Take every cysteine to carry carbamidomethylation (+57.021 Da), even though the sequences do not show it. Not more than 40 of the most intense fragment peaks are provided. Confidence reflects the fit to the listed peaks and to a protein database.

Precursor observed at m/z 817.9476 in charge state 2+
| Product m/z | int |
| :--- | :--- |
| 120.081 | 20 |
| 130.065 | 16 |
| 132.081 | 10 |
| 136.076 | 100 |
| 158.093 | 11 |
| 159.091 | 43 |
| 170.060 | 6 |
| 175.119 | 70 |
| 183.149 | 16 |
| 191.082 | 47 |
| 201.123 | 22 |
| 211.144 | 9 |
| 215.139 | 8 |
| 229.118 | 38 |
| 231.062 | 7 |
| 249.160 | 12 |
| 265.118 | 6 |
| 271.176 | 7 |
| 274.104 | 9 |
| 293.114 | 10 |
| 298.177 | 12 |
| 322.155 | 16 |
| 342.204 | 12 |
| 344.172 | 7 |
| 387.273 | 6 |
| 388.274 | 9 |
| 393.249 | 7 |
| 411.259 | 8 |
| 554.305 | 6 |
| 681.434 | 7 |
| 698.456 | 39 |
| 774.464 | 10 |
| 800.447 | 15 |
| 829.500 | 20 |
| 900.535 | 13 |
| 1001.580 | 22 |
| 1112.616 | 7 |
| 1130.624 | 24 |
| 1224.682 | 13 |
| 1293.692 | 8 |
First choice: LDLYETAMPISLIR - very high
Modified residues: none; Precursor mass error: +3.5 ppm; Cleavages seen: 8 of 13; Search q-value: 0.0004; Neutral mass: 1633.881 Da; Stretches of unproven order: L1-D2, P9-I13
Fragment assignments: imm. Y (136.08), y1-17 (158.09), y1 (175.12), int. PI-28 (183.15), a2 (201.12), int. PI (211.14), b2 (229.12), int. YE-28 (265.12), y2-17 (271.18), int. YE (293.11), int. PIS (298.18), b3 (342.20), int. PISL (411.26), y6-17 (681.43), y6 (698.46), y7 (829.50), y8 (900.54), y9 (1001.58), y10-18 (1112.62), y10 (1130.62), y11 (1293.69)

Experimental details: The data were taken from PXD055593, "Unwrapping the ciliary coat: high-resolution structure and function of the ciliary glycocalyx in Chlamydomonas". This one is from Chlamydomonas reinhardtii. Sample conditions: strain: M32; genotype: wild type; material: isolated cilia. Proteins were subjected to digestion with trypsin. Recorded with HCD fragmentation (instrument: Q Exactive HF).